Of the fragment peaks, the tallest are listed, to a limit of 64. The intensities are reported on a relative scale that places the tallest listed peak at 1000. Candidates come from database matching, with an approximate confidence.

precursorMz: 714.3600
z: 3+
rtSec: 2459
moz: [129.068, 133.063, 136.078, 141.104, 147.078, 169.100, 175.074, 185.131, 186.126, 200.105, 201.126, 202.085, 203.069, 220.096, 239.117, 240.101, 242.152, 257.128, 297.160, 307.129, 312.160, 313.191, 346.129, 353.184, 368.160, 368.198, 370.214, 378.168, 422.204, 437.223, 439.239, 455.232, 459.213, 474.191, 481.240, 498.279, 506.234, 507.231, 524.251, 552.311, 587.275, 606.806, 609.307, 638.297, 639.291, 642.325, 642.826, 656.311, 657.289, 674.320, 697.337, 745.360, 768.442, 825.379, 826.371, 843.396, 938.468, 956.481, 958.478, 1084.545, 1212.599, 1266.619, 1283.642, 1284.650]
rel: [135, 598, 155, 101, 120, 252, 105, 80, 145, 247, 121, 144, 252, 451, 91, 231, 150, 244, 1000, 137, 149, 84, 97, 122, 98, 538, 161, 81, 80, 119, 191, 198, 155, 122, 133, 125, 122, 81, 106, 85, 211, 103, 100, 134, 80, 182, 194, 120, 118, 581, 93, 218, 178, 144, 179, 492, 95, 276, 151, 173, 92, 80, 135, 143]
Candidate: ISEEQQQLQQALAPAQASSN (secure, 99%)
Mods: none
Elemental formula: C88H145N27O35
Backbone bonds with an ion: 14 of 19
Protein match: Golgin subfamily A member 4 (GOLGA4, Q13439)
Neutral mass: 2140.058 Da
Stretches of unproven order: I1-S2, P14-Q16
Matched peaks: 133.06 is y(1) | 141.10 is internal-AP-CO | 147.08 is internal-SS-CO | 169.10 is internal-AP | 175.07 is internal-SS | 185.13 is internal-AL | 200.11 is internal-QA | 201.13 is b(2) | 202.09 is y(2)-H2O | 203.07 is y(2)-NH3 | 220.10 is y(2) | 242.15 is internal-QL | 257.13 is internal-QQ | 297.16 is internal-PAQ | 307.13 is y(3) | 312.16 is b(3)-H2O | 313.19 is internal-QAL | 346.13 is internal-SEE | 368.20 is internal-APAQ | 370.21 is internal-QQL | 378.17 is y(4) | 455.23 is internal-PAQAS | 459.21 is b(4) | 474.19 is internal-SEEQ | 587.28 is b(5) | 656.31 is y(7)-H2O | 657.29 is y(7)-NH3 | 674.32 is y(7) | 745.36 is y(8) | 825.38 is b(7)-H2O | 826.37 is b(7)-NH3 | 843.40 is b(7) | 938.47 is b(8)-H2O | 956.48 is b(8) | 1084.55 is b(9) | 1212.60 is b(10) | 1266.62 is b(11)-NH3 | 1283.64 is b(11) | 1284.65 is b(11) 13C

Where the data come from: The sample derives from Homo sapiens. How were the ions fragmented? By HCD.